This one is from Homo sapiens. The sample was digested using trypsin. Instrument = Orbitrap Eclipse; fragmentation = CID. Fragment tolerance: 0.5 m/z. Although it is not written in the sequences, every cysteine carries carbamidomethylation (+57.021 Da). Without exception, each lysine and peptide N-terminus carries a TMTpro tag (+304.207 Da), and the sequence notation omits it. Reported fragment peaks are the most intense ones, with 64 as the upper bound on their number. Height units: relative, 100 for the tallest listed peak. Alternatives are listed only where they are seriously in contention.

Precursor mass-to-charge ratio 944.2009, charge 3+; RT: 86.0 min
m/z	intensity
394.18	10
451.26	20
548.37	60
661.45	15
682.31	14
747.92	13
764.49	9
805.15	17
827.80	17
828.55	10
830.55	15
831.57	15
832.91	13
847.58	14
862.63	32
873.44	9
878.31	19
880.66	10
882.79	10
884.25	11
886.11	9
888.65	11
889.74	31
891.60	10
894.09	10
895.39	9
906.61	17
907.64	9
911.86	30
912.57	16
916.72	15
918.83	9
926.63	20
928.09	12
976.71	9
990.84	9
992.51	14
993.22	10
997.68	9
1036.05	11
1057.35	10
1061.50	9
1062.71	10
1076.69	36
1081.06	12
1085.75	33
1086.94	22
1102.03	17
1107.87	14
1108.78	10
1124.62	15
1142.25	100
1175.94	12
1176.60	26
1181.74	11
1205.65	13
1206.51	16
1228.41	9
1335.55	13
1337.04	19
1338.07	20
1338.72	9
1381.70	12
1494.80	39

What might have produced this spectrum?
AMVLNEVDKDMESVIPK
Estimated probability: 0.99

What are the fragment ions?
451.26 (y1), 548.37 (y2), 661.45 (y3), 847.58 (y5), 976.71 (y6), 1228.41 (y16 2+), 1061.50 (b7), 1176.60 (b8), 805.15 (b9 2+), 862.63 (b10 2+), 928.09 (b11 2+), 992.51 (b12 2+), 1036.05 (b13 2+), 1085.75 (b14 2+), 1142.25 (b15 2+), 830.55 (y5-NH3), 1076.69 (b14-H2O 2+), 1181.74 (b16-H2O 2+)

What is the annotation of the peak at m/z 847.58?
m/z 847.58 is due to y5, that is, the last 5 residues (SVIPK), charge 1+.